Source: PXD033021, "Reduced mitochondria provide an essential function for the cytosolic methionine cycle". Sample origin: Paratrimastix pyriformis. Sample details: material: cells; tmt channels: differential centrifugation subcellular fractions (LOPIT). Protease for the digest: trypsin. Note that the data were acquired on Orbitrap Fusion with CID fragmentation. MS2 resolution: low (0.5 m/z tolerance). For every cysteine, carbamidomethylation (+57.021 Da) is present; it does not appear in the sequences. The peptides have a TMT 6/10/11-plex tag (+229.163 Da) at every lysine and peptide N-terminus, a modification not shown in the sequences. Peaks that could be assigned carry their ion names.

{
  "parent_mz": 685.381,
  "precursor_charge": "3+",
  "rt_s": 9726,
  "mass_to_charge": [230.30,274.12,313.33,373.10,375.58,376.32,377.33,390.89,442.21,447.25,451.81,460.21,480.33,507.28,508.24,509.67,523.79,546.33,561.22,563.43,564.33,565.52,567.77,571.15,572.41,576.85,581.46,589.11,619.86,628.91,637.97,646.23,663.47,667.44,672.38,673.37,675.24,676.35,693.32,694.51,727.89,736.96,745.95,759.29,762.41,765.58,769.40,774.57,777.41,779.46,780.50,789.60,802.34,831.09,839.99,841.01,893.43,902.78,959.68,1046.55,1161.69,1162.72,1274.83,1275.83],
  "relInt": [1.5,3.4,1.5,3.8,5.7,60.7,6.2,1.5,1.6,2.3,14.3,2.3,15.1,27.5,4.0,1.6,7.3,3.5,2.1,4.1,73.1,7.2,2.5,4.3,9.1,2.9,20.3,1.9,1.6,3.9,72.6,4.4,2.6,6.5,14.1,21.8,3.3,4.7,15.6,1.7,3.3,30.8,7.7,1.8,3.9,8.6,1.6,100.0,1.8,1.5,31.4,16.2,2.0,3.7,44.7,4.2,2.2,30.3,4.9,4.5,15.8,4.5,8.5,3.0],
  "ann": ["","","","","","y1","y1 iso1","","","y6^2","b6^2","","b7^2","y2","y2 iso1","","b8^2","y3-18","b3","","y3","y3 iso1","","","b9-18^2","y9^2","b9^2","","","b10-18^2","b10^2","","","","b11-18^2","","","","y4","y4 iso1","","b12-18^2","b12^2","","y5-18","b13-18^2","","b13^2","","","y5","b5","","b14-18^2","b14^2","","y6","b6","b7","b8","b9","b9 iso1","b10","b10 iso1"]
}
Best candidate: AFLDLLGSDLSEGMK
Match confidence: very high, 99%
Elemental formula: C86[13C]8H154N18[15N]2O28S | Share of listed intensity explained: 88% | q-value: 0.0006 | Taxon: Paratrimastix pyriformis | Neutral mass: 2053.121 Da